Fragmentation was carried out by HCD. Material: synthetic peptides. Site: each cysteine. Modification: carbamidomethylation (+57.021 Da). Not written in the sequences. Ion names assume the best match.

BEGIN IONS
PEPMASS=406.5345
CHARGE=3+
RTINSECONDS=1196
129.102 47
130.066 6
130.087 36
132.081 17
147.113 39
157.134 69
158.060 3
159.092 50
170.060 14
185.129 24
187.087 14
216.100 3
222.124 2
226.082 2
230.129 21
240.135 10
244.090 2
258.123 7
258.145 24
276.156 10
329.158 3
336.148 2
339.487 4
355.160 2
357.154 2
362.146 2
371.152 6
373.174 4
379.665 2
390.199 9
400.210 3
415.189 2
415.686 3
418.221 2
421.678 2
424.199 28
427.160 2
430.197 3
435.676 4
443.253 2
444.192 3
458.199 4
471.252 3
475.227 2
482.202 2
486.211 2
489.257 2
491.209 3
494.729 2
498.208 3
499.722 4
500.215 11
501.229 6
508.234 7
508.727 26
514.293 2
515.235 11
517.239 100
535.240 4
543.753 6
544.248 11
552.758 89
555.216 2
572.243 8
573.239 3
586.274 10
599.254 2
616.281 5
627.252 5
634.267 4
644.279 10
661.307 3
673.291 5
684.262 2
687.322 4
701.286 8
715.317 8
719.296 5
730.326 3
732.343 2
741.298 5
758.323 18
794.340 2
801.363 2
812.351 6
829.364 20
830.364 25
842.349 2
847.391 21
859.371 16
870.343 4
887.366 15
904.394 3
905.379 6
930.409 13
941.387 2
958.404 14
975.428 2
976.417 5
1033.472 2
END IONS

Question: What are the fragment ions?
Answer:
m/z 129.102: y1-H2O
m/z 130.066: y2-NH3 2+
m/z 130.087: y1-NH3
m/z 147.113: y1
m/z 157.134: a2
m/z 159.092: imm. W
m/z 185.129: b2
m/z 187.087: y3-NH3 2+
m/z 230.129: AW-CO internal
m/z 258.123: AW internal
m/z 258.145: y2-H2O
m/z 276.156: y2
m/z 329.158: GRD internal
m/z 373.174: y3-NH3
m/z 390.199: y3
m/z 400.210: WGR internal
m/z 415.686: y7-NH3 2+
m/z 424.199: y7 2+
m/z 458.199: GRDE internal
m/z 501.229: y4-H2O
m/z 508.234: y8-H2O 2+
m/z 508.727: y8-NH3 2+
m/z 515.235: WGRD internal
m/z 517.239: y8 2+
m/z 543.753: y9-H2O 2+
m/z 544.248: y9-NH3 2+
m/z 552.758: y9 2+
m/z 634.267: y5
m/z 830.364: y7-NH3
m/z 847.391: y7
m/z 1033.472: y8

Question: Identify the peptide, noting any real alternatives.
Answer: LAWGRDENEK
Chance of being right: 0.99

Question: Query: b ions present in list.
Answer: b2.

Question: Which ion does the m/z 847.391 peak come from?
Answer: The peak at m/z 847.391 is the ion y7, which here means the last 7 residues (GRDENEK), charge 1+.